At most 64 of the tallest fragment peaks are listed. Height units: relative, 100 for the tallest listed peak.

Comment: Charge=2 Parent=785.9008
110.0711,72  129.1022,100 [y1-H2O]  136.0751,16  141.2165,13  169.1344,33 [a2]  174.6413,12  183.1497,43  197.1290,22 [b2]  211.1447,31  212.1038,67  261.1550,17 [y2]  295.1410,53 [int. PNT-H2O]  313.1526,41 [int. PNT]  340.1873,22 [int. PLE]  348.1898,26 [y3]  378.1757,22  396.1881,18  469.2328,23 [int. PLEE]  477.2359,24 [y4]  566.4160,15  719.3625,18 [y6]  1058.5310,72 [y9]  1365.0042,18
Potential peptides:
#1 VPNTTPLEEIESNK | probable, 90%
Elemental formula: C67H111N17O26
Error: -1.0 ppm
Matched intensity: 58%
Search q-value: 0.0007
From protein: GMP synthase [glutamine-hydrolyzing] subunit A (guaAA, Q58970)
Protein positions: 29-42
Species: Methanocaldococcus jannaschii
Cleavage: one end was not made by the enzyme
Order taken from the database: V1-P2, N3-T5, P6-E8, E9-I10, N13-K14

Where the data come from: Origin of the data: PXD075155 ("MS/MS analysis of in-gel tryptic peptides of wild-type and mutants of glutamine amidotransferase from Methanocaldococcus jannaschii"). The biological source of the sample is Methanocaldococcus jannaschii. Sample details: material: purified recombinant glutamine amidotransferase, in-gel tryptic peptides; genotype: D110N substitution. For digestion, trypsin was used. The instrument was Q Exactive HF.